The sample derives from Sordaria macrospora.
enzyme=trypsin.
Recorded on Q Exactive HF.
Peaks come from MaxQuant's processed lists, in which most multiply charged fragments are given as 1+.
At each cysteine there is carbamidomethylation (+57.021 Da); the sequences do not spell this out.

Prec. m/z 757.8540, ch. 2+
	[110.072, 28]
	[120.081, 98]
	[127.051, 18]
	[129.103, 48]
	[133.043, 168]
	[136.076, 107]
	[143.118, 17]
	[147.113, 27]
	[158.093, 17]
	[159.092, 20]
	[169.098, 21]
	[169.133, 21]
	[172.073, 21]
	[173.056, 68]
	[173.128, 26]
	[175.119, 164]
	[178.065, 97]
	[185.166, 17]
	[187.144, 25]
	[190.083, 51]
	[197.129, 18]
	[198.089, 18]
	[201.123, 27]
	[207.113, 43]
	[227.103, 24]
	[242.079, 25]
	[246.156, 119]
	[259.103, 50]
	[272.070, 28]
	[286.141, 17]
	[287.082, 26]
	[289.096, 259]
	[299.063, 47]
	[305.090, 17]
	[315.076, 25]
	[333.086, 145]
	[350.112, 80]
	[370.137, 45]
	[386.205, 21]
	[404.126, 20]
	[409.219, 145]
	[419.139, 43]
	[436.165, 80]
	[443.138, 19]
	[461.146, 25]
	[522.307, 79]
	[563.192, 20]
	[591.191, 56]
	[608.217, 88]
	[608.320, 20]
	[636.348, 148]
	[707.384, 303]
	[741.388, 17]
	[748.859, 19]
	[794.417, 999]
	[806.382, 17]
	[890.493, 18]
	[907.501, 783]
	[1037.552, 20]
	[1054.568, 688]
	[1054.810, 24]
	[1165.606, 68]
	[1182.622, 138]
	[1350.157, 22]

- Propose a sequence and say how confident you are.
  GDCQFLSANLYAR
Est. probability: 99%
Competing matches: none

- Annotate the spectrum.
  794.417: y7; 907.501: y8; 1054.568: y9; 707.384: y6; 289.096: CQ internal; 133.043: imm. C(cam); 175.119: y1; 636.348: y5; 333.086: b3; 409.219: y3; 1182.622: y10; 246.156: y2; 136.076: imm. Y; 120.081: imm. F; 608.217: b5; 436.165: CQF internal; 522.307: y4; 173.056: b2; 1165.606: y10-NH3; 591.191: b5-NH3; 201.123: LS internal; 173.128: LS-CO internal; 315.076: b3-H2O; 461.146: b4; 386.205: LSAN internal; 1037.552: y9-NH3; 404.126: DCQ internal; 443.138: b4-H2O; 748.859: precursor-H2O²⁺; 305.090: a3; 158.093: y1-NH3